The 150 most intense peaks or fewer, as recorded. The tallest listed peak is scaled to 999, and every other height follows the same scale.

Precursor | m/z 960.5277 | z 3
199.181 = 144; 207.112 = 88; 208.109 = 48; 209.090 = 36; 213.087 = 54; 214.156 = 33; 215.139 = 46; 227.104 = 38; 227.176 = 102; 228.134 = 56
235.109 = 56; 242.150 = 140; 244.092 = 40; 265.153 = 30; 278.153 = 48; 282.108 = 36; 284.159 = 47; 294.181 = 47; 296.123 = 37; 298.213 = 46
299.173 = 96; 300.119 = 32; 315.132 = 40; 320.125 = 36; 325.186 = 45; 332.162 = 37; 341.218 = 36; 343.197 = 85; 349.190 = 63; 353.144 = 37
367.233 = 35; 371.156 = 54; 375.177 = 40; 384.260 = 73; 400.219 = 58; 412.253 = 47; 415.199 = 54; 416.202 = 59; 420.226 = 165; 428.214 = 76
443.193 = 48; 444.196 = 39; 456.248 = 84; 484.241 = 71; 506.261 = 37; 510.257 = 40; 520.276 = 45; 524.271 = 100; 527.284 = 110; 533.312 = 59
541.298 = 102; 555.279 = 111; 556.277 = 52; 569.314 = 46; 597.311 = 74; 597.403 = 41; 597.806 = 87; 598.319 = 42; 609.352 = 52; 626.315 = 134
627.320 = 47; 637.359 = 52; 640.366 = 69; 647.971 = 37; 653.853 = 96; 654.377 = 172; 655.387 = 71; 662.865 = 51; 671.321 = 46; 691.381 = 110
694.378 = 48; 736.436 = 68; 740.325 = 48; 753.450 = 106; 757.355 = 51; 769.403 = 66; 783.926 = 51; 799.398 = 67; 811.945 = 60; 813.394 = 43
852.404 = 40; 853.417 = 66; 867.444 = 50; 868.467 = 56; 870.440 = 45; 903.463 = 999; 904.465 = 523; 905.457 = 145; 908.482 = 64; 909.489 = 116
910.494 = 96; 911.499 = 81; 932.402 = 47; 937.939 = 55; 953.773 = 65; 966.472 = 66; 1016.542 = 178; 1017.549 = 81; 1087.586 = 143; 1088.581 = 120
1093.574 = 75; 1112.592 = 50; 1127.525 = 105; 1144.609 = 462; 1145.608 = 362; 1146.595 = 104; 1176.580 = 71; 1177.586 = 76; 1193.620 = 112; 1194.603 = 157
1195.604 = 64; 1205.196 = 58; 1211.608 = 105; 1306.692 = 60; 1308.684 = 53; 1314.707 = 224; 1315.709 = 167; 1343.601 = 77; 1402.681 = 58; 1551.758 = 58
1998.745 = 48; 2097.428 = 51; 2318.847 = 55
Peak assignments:
* 199.181 = a2
* 213.087 = internal PD
* 214.156 = internal LQ-CO
* 215.139 = internal TL
* 227.176 = b2
* 228.134 = internal NL
* 242.150 = internal LQ
* 244.092 = internal EN
* 278.153 = y2
* 282.108 = internal PDS-H2O
* 298.213 = b3
* 299.173 = internal QLG
* 300.119 = internal PDS
* 315.132 = internal AEN
* 325.186 = internal TLQ-H2O
* 332.162 = y3-NH3
* 341.218 = internal LGIG
* 343.197 = internal TLQ
* 349.190 = y3
* 371.156 = internal PDSA
* 412.253 = internal LQLG
* 420.226 = y4
* 428.214 = internal IAEN
* 456.248 = internal ENLV
* 484.241 = internal PDSAL
* 524.271 = b5-NH3
* 533.312 = y5
* 541.298 = b5
* 555.279 = internal PDSALA
* 556.277 = internal PDSALA+i
* 637.359 = b6-NH3
* 654.377 = b6
* 691.381 = y7
* 753.450 = b7
* 868.467 = b8
* 903.463 = y9
* 904.465 = y9+i
* 1016.542 = y10
* 1017.549 = y10+i
* 1087.586 = y11
* 1088.581 = y11+i
* 1144.609 = y12
* 1145.608 = y12+i
* 1193.620 = b12-H2O
* 1194.603 = b12-NH3
* 1195.604 = b12-NH3+i
* 1306.692 = b13-H2O
* 1314.707 = y14
* 1315.709 = y14+i
Leading candidate: IIAENLVDNGATLQLGIGAIPDSALAAMK (99%)
Mods: none | Elemental formula: C126H215N33O41S | Monoisotopic mass: 2878.5474 Da | Precursor mass error: +4.8 ppm | Explained intensity: 58% | Backbone bonds with an ion: 16 of 28 | Precursor neutral mass: 2878.561 Da | Order not fixed by the main ion series: E4-N5, N9-L15, G16-I17, P21-D22, S23-A24, M28-K29

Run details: Cleavage enzyme: trypsin. Note that fragmentation was by HCD.